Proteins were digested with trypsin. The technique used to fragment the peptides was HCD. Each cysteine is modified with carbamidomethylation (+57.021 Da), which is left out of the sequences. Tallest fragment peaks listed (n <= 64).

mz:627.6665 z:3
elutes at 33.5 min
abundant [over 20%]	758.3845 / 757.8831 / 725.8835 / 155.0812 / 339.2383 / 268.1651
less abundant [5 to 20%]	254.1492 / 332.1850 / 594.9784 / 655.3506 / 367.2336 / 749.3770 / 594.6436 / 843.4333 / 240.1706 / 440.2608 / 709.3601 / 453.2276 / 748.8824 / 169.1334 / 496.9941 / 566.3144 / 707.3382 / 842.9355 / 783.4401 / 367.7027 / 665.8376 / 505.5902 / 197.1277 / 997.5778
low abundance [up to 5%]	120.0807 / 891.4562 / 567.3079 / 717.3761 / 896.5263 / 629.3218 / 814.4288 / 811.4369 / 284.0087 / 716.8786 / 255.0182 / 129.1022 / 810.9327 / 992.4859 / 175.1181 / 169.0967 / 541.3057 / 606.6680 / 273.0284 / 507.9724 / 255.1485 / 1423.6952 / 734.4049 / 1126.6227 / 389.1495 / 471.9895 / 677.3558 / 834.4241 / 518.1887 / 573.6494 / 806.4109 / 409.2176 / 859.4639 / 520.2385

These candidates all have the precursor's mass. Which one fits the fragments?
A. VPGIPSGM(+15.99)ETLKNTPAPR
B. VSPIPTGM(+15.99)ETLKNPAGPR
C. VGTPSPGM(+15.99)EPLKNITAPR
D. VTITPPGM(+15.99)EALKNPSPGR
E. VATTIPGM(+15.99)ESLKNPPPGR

A: VPGIPSGM(+15.99)ETLKNTPAPR. Matching the b and y ions to the spectrum gives 17 for A, 2 for B, 2 for C, 2 for D and 2 for E.

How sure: secure, 99%
Annotated peaks: y1 at 175.1181, y4 at 440.2608, y5 at 541.3057, y6 at 655.3506, y7 at 783.4401, y8 at 896.5263, y9 at 997.5778, y10 at 1126.6227, y12++ at 665.8376, y13++ at 709.3601, y14++ at 757.8831, y15++ at 814.4288, y16++ at 842.9355, y17++ at 891.4562, y17+++ at 594.6436, b2 at 197.1277, b3 at 254.1492, b4 at 367.2336, y2-NH3 at 255.1485, y13-CH4SO++ at 677.3558, y14-CH4SO++ at 725.8835, y14-H2O++ at 748.8824, y14-NH3++ at 749.3770, y16-CH4SO++ at 810.9327, y16-NH3++ at 834.4241, y17-CH4SO++ at 859.4639, a2 at 169.1334, a4 at 339.2383, int(PGI) at 268.1651, int(PSGM(+15.99)) at 389.1495, int(PSGM(+15.99)E) at 518.1887, y17+++ M+1 at 594.9784, y14++ M+1 at 758.3845, y16-CH4SO++ M+1 at 811.4369, y16++ M+1 at 843.4333